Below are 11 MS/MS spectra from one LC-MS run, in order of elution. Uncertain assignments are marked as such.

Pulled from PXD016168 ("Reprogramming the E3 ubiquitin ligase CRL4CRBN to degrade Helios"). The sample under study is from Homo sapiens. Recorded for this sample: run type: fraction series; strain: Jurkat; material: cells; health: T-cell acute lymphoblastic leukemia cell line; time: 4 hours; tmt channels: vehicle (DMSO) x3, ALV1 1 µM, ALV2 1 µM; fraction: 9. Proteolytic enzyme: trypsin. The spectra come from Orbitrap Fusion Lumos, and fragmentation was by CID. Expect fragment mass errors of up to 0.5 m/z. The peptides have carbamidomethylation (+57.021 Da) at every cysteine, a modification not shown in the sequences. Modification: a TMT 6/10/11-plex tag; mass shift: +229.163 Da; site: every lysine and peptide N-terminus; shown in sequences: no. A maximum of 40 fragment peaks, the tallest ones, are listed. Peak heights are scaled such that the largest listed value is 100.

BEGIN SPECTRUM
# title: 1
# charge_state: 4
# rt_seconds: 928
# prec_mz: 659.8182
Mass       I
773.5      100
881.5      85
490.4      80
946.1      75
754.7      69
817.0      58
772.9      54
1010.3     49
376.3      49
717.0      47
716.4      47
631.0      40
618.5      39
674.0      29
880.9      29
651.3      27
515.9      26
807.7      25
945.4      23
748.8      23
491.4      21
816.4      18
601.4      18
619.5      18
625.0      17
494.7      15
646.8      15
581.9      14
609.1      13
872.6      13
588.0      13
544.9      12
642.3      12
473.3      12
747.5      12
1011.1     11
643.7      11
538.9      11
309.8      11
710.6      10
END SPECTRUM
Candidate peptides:
  ETQTHENM(ox)SQLSEEEQNK 99%
Peaks accounted for: 309.8: y3^2, 376.3: y1, 473.3: y2-NH3, 490.4: y2, 491.4: y2 isotope, 601.4: y3-NH3, 609.1: b8^2, 618.5: y3, 619.5: y3 isotope, 716.4: b10^2, 747.5: y4, 772.9: b11^2, 816.4: b12^2, 880.9: b13^2, 945.4: b14^2, 1010.3: b15^2

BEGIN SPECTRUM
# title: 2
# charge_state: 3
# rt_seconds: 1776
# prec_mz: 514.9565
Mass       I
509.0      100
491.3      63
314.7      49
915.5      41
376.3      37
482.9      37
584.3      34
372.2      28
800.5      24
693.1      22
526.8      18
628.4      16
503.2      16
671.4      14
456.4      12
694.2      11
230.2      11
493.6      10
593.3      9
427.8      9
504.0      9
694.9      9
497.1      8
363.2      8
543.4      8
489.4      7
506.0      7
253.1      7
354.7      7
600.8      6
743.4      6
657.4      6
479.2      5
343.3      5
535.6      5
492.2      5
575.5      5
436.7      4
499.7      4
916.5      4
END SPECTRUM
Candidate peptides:
  LLSQEDHDK 99%
Peaks accounted for: 314.7: y3^2, 343.3: b1, 363.2: y4-H2O^2 or y7^3, 372.2: y4^2, 376.3: y1, 427.8: y5-H2O^2, 436.7: y5^2, 456.4: b2, 491.3: y2, 492.2: y2 isotope, 509.0: precursor-H2O^3, 526.8: b7^2, 543.4: b3, 575.5: b8-H2O^2, 584.3: b8^2, 600.8: y8^2, 628.4: y3, 671.4: b4, 743.4: y4, 800.5: b5, 915.5: b6, 916.5: b6 isotope

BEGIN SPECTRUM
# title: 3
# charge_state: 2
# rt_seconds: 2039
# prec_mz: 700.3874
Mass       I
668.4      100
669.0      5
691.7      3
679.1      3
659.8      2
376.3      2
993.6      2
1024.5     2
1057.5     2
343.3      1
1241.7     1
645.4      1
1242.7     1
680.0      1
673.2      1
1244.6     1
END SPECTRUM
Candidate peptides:
  LM(ox)QNYEK 60%
  something unlisted 40%
Peaks accounted for: 343.3: b1, 376.3: y1, 668.4: y3, 691.7: precursor-H2O^2, 1024.5: b6

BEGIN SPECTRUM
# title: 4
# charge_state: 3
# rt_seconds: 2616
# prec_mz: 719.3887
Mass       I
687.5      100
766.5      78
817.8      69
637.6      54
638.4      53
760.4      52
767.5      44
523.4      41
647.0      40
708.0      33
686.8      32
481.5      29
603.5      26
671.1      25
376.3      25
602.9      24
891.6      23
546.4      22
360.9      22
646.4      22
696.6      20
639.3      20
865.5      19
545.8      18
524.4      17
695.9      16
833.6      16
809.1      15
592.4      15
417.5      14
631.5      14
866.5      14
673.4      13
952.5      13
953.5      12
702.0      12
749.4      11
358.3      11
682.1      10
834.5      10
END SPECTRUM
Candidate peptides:
  QPHQIQENSVQDFK 99%
Peaks accounted for: 358.3: b1, 360.9: b4^2, 376.3: y1, 417.5: b5^2, 481.5: b6^2, 523.4: y2, 524.4: y2 isotope, 545.8: b7^2, 592.4: b3, 602.9: b8^2, 638.4: y3, 639.3: y3 isotope, 646.4: b9^2, 695.9: b10^2, 749.4: y4-NH3, 760.4: b11^2, 766.5: y4, 767.5: y4 isotope, 817.8: b12^2, 833.6: b5, 834.5: b5 isotope, 865.5: y5, 952.5: y6

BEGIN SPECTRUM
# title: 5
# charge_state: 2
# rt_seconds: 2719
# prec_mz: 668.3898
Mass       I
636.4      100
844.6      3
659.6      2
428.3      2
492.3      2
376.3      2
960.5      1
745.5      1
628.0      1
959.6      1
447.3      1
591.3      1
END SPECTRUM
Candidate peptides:
  M(ox)DVANLAK 90%
Peaks accounted for: 376.3: y1, 447.3: y2, 492.3: b2, 591.3: b3, 659.6: precursor-H2O^2, 844.6: y6, 960.5: b7

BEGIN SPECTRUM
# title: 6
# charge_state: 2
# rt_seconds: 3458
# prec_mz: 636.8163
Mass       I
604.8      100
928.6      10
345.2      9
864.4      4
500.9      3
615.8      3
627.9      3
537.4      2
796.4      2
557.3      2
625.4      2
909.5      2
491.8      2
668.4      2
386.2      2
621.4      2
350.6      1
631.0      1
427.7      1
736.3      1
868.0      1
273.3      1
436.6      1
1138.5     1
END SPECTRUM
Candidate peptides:
  DPFFGGM(ox)TR 90%
Peaks accounted for: 345.2: b1, 537.4: y5, 627.9: precursor-H2O^2, 736.3: b4, 928.6: y8

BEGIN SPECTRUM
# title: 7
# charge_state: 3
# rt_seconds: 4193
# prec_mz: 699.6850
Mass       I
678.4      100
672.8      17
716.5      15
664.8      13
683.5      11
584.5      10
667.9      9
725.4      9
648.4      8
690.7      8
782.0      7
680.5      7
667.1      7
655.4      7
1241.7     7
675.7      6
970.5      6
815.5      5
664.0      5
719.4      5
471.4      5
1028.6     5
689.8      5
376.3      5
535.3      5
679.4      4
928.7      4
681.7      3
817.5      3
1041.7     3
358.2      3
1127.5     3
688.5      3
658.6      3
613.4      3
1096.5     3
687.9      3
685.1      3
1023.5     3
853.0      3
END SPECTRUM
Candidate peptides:
  SSFEYGQVNHALAAAM(ox)R 99%
Peaks accounted for: 376.3: a2, 648.4: y6, 680.5: b4, 689.8: b10^2, 716.5: b11-H2O^2, 719.4: y7, 725.4: b11^2, 782.0: b12^2, 817.5: b13^2, 853.0: b14^2, 970.5: y9, 1028.6: b7, 1127.5: b8, 1241.7: b9

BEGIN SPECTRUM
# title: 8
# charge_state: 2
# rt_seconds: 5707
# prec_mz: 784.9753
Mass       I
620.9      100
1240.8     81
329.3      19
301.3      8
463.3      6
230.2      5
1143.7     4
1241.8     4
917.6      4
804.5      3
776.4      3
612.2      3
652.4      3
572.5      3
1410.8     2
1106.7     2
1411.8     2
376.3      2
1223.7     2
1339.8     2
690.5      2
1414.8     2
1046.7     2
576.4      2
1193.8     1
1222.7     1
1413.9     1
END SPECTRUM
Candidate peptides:
  VPPELNNISK 99%
Peaks accounted for: 301.3: a1, 329.3: b1, 376.3: y1, 463.3: y2, 572.5: y8^2, 576.4: y3, 620.9: y9^2, 652.4: b4, 690.5: y4, 804.5: y5, 917.6: y6, 1046.7: y7, 1106.7: b8, 1143.7: y8, 1193.8: b9, 1222.7: y9-H2O, 1240.8: y9, 1241.8: y9 isotope

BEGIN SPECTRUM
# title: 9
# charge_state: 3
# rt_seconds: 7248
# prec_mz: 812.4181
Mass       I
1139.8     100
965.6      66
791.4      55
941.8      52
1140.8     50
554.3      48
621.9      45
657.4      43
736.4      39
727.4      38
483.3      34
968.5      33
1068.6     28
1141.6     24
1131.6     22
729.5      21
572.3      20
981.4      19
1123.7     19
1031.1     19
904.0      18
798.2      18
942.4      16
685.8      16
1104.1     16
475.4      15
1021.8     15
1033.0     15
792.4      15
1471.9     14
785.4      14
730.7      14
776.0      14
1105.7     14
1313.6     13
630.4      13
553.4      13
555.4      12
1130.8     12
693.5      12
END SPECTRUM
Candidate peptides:
  AAEEVMCYTSLQLRPPQGR 90%
Peaks accounted for: 483.3: b3-H2O, 554.3: y5, 555.4: y5 isotope, 630.4: b4, 693.5: y6-NH3, 729.5: b5, 904.0: y15^2, 941.8: b14^2, 968.5: y16^2, 1033.0: y17^2

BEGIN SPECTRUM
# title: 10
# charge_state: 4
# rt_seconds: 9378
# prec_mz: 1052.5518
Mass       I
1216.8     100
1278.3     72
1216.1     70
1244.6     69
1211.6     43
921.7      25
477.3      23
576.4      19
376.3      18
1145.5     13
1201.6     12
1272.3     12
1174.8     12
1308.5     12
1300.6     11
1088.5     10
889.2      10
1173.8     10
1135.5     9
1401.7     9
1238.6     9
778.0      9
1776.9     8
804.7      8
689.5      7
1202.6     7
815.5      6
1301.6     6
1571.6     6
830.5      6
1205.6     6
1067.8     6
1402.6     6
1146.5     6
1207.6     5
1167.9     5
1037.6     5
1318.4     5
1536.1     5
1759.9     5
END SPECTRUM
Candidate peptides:
  VNDASVNTDPATSASTVDVKPSPSAAEADFDIVTK 90%
Peaks accounted for: 376.3: y1, 477.3: y2, 576.4: y3, 689.5: y4, 815.5: b6, 830.5: b15^2, 889.2: y15^2, 921.7: b17-H2O^2, 1037.6: b19^2, 1067.8: y16^2, 1145.5: b9, 1146.5: b9 isotope, 1174.8: y18^2, 1216.1: b20^2, 1308.5: b22^2, 1318.4: y21^2, 1536.1: b27^2, 1571.6: b28^2, 1776.9: y15

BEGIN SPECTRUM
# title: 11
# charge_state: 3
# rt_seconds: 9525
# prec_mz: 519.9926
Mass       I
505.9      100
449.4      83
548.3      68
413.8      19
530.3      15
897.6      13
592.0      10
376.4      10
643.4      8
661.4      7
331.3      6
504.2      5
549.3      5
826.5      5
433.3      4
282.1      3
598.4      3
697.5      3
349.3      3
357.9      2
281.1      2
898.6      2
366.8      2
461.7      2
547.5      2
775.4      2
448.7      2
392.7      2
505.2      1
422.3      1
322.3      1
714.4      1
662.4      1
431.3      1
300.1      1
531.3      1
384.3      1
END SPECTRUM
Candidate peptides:
  EPVLSAAIATK 90%
Peaks accounted for: 357.9: y5-H2O^2, 366.8: y5^2, 376.4: y1, 413.8: b6^2, 449.4: b7^2, 505.9: b8^2, 530.3: y3-H2O, 531.3: y3-H2O isotope, 548.3: y3, 549.3: y3 isotope, 592.0: b10^2, 643.4: y4-H2O, 661.4: y4, 662.4: y4 isotope, 826.5: b6, 897.6: b7, 898.6: b7 isotope